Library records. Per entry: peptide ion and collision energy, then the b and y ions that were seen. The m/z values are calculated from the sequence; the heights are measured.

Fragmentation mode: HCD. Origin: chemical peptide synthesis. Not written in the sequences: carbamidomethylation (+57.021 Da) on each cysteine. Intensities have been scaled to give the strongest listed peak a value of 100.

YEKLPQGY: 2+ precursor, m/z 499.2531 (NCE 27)
182.081	64	y(1)
239.103	75	y(2)
293.113	42	b(2)
316.176	1	b(5) 2+
353.200	2	y(6) 2+
367.161	5	y(3)
380.205	8	b(6) 2+
408.716	10	b(7) 2+
421.208	14	b(3)
464.214	80	y(4)
534.292	54	b(4)
577.298	18	y(5)
631.345	7	b(5)
705.393	100	y(6)
759.404	35	b(6)
816.425	27	b(7)
834.436	54	y(7)

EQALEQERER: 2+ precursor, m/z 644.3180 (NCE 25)
175.119	48	y(1)
258.108	8	b(2)
304.162	6	y(2)
359.186	11	y(5) 2+
460.263	29	y(3)
515.767	7	y(8) 2+
571.272	15	b(5)
579.797	100	y(9) 2+
717.364	20	y(5)
828.373	10	b(7)
984.474	8	b(8)
1030.528	7	y(8)
1113.517	35	b(9)

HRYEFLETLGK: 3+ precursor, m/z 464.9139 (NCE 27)
147.113	42	y(1)
147.587	11	b(2) 2+
204.134	85	y(2)
229.119	10	b(3) 2+
274.158	1	y(5) 2+
293.640	63	b(4) 2+
317.218	23	y(3)
330.700	8	y(6) 2+
367.174	76	b(5) 2+
418.266	48	y(4)
423.716	63	b(6) 2+
488.238	89	b(7) 2+
538.762	100	b(8) 2+
547.309	88	y(5)
550.287	2	y(9) 2+
586.273	39	b(4)
595.304	9	b(9) 2+
623.814	19	b(10) 2+
628.338	22	y(10) 2+
660.393	39	y(6)
733.342	62	b(5)
807.461	12	y(7)
846.426	22	b(6)
936.504	2	y(8)
975.468	18	b(7)
1076.516	17	b(8)
1099.567	4	y(9)

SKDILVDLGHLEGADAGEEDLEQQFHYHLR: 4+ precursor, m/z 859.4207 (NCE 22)
175.119	9	y(1)
216.134	78	b(2)
288.203	6	y(2)
331.161	33	b(3)
425.262	8	y(3)
444.245	40	b(4)
539.798	26	b(10) 2+
557.329	33	b(5)
564.789	7	y(8) 2+
588.325	8	y(4)
596.340	30	b(11) 2+
656.398	21	b(6)
660.862	38	b(12) 2+
685.852	11	y(10) 2+
689.372	10	b(13) 2+
724.891	17	b(14) 2+
725.384	17	y(5)
743.365	5	y(11) 2+
771.425	31	b(7)
782.404	15	b(15) 2+
786.365	7	y(20) 3+
807.887	10	y(12) 2+
817.923	28	b(16) 2+
832.051	9	y(21) 3+
851.058	11	y(22) 3+
884.509	7	b(8)
888.753	48	y(23) 3+
900.919	19	y(14) 2+
910.955	4	b(18) 2+
927.095	39	y(24) 3+
936.437	25	y(15) 2+
941.530	6	b(9)
960.118	54	y(25) 3+
975.476	3	b(19) 2+
993.951	15	y(16) 2+
997.813	53	y(26) 3+
1029.469	6	y(17) 2+
1032.990	7	b(20) 2+
1035.507	22	y(27) 3+
1057.980	25	y(18) 2+
1073.850	100	y(28) 3+
1078.589	3	b(10)
1087.521	3	b(29) 3+
1122.501	27	y(19) 2+
1179.043	16	y(20) 2+

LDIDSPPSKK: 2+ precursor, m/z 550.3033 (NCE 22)
147.113	7	y(1)
229.118	40	b(2)
275.208	1	y(2)
322.192	3	y(6) 2+
342.202	10	b(3)
362.240	2	y(3)
379.706	1	y(7) 2+
436.248	100	y(8) 2+
457.229	29	b(4)
459.293	4	y(4)
493.761	32	y(9) 2+
544.261	13	b(5)
556.345	36	y(5)
641.314	1	b(6)
643.377	51	y(6)
738.367	1	b(7)
758.404	50	y(7)
825.399	1	b(8)
871.488	31	y(8)
953.494	4	b(9)
986.515	12	y(9)

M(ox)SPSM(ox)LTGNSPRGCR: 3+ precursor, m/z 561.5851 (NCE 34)
175.119	29	y(1)
235.075	50	b(2)
332.127	15	b(3)
392.171	10	y(3)
452.214	41	y(8) 2+
502.738	90	y(9) 2+
559.280	88	y(10) 2+
632.798	49	y(11) 2+
645.325	15	y(5)
676.314	81	y(12) 2+
724.840	100	y(13) 2+
768.356	16	y(14) 2+
903.421	7	y(8)

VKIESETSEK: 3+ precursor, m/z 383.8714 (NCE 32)
147.113	100	y(1)
228.171	24	b(2)
276.155	40	y(2)
341.255	8	b(3)
363.187	75	y(3)
464.235	100	y(4)
593.278	11	y(5)
680.310	13	y(6)
809.352	20	y(7)
922.436	11	y(8)

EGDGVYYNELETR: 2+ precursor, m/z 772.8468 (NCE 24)
175.119	3	y(1)
276.167	9	y(2)
302.098	4	b(3)
359.120	6	b(4)
405.209	8	y(3)
458.188	15	b(5)
518.293	7	y(4)
544.256	4	y(8) 2+
621.251	6	b(6)
647.336	6	y(5)
679.815	2	y(11) 2+
761.379	26	y(6)
784.315	2	b(7)
924.442	49	y(7)
1027.400	1	b(9)
1087.505	100	y(8)
1140.484	1	b(10)
1186.574	4	y(9)
1243.595	4	y(10)
1269.527	1	b(11)
1358.622	1	y(11)

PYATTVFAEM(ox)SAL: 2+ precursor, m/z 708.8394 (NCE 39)
132.102	69	y(1)
203.139	27	y(2)
261.123	87	b(2)
332.160	100	b(3)
433.208	39	b(4)
534.256	22	b(5)
633.324	29	b(6)
780.393	14	b(7)
851.430	13	b(8)

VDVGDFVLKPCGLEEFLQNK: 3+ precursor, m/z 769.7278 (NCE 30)
147.113	7	y(1)
215.103	83	b(2)
261.156	21	y(2)
314.171	17	b(3)
325.187	3	y(5) 2+
371.193	12	b(4)
389.214	16	y(3)
486.219	10	b(5)
502.298	14	y(4)
633.288	22	b(6)
649.367	14	y(5)
667.824	54	y(11) 2+
731.872	43	y(12) 2+
732.356	44	b(7)
778.409	13	y(6)
788.414	38	y(13) 2+
837.948	32	y(14) 2+
907.452	14	y(7)
911.482	49	y(15) 2+
968.995	24	y(16) 2+
997.506	100	y(17) 2+
1047.040	45	y(18) 2+
1077.557	7	y(9)
1104.554	37	y(19) 2+
1237.588	5	y(10)
1334.641	91	y(11)
1462.736	10	y(12)
1575.820	6	y(13)

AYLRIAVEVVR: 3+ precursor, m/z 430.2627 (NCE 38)
175.119	100	y(1)
235.108	12	b(2)
252.650	6	b(4) 2+
274.187	24	y(2)
373.256	38	y(3)
471.298	8	y(8) 2+
502.298	51	y(4)
504.293	33	b(4)
527.840	77	y(9) 2+
601.367	29	y(5)
609.372	26	y(10) 2+
617.377	18	b(5)
672.404	23	y(6)
688.414	27	b(6)
785.488	20	y(7)
787.482	8	b(7)
916.525	3	b(8)

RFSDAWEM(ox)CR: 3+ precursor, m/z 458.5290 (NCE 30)
175.119	29	y(1)
335.150	16	y(2)
382.180	3	b(6) 2+
482.185	30	y(3)
506.236	100	b(4)
577.273	89	b(5)
611.228	58	y(4)
763.352	22	b(6)
797.307	4	y(5)

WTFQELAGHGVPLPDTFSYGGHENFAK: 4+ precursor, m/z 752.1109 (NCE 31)
147.113	22	y(1)
183.113	2	y(3) 2+
218.150	13	y(2)
240.134	8	y(4) 2+
249.126	7	y(6) 3+
268.133	2	y(7) 3+
288.134	37	b(2)
365.218	6	y(3)
373.185	6	y(6) 2+
401.696	6	y(7) 2+
430.206	9	y(8) 2+
435.203	2	b(3)
479.261	8	y(4)
511.738	10	y(9) 2+
523.904	10	y(14) 3+
555.254	16	y(10) 2+
563.261	4	b(4)
564.267	14	b(10) 2+
593.949	3	y(16) 3+
608.304	9	y(5)
613.801	9	b(11) 2+
628.788	10	y(11) 2+
662.328	4	b(12) 2+
679.312	18	y(12) 2+
691.666	4	y(19) 3+
718.870	4	b(13) 2+
734.352	11	y(21) 3+
745.363	6	y(6)
767.396	4	b(14) 2+
772.047	5	y(22) 3+
785.352	100	y(14) 2+
802.384	17	y(7)
815.061	4	y(23) 3+
841.894	6	y(15) 2+
857.747	6	y(24) 3+
859.406	46	y(8)
890.420	43	y(16) 2+
906.770	21	y(25) 3+
939.955	4	y(17) 2+
940.452	23	y(26) 3+
968.465	7	y(18) 2+
1022.469	22	y(9)
1109.501	25	y(10)
1226.595	6	b(11)
1256.569	8	y(11)
1357.617	5	y(12)
1436.732	4	b(13)
1472.644	5	y(13)
1569.697	12	y(14)